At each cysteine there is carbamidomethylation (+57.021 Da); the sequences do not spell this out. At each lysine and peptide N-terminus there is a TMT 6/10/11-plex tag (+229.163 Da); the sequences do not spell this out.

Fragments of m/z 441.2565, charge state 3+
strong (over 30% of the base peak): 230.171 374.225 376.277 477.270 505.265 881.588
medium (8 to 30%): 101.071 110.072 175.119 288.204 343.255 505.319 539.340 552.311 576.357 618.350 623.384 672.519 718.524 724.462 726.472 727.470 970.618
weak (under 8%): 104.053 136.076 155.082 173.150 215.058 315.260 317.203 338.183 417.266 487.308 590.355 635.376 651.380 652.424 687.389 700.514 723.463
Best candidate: SGMLQAEK
Confidence in the match: 0.99
Mods: only the fixed ones
Chemical formula: C51[13C]8H102N12[15N]2O17S
Mass error: -0.0 ppm
Explained intensity: 51%
Bonds covered: 7 of 7
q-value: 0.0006
From protein: Nucleoprotein TPR (TPR, P12270)
Organism: Homo sapiens
Measured neutral mass: 1320.748 Da
Stretches of unproven order: none
Fragment matches:
  505.265 b3
  230.171 tag ion
  374.225 b2
  376.277 y1
  477.270 a3
  576.357 y3
  505.319 y2
  618.350 b4
  101.071 imm(Q)
  590.355 a4
  104.053 imm(M)
  687.389 y4-NH3
  487.308 y2-H2O
  317.203 b1

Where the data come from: This sample is of Homo sapiens origin. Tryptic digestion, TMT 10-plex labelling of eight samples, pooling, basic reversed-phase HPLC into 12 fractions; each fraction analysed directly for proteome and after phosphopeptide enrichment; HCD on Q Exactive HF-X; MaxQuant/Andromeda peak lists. Conditions of this sample: strain: iPSC line with NKX2-1 GFP and SFTPC tdTomato reporters; material: iPSC-derived alveolar epithelial type 2 cells; genotype: doxycycline-inducible KRAS G12D in AAVS1; extract: whole proteome; tmt mix: doxycycline vs vehicle. Peptides were generated by digestion with trypsin. Measurements were performed with Q Exactive HF-X as the instrument. Charge deconvolution was applied to those fragments whose charge was readable.